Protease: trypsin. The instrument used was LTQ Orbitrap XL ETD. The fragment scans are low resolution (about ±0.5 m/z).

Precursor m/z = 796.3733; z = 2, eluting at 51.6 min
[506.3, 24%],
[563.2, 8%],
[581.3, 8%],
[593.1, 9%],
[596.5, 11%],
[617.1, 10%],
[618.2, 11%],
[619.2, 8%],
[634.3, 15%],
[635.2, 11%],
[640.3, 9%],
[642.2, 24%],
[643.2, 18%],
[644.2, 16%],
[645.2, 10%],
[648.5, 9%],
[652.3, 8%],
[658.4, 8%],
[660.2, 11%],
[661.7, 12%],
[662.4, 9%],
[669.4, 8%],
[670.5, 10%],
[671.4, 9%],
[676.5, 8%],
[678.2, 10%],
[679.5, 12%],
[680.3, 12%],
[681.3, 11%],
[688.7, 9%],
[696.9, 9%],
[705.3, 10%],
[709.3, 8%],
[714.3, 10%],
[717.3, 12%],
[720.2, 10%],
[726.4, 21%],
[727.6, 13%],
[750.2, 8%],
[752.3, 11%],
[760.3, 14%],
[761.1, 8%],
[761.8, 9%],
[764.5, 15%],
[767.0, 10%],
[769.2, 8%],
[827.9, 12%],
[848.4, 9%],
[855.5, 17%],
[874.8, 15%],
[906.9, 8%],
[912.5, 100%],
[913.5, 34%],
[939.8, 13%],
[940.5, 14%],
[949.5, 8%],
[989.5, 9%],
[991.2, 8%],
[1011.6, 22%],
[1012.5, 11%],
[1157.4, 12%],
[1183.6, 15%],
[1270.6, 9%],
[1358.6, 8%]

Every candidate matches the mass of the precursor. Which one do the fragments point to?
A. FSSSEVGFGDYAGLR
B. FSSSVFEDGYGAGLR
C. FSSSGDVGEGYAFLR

It is C, FSSSGDVGEGYAFLR.

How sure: 0.99
Assigned peaks: y4 = 506.3, y5 = 669.4, y6 = 726.4, y7 = 855.5, y8 = 912.5, y9 = 1011.6, y11 = 1183.6, y12 = 1270.6, y13 2+ = 679.5, b6 = 581.3, b12 = 1157.4, b6-H2O = 563.2, b9-H2O = 848.4, y5-NH3 or a7 = 652.3, y6 M+1 = 727.6, y8 M+1 = 913.5, y9 M+1 = 1012.5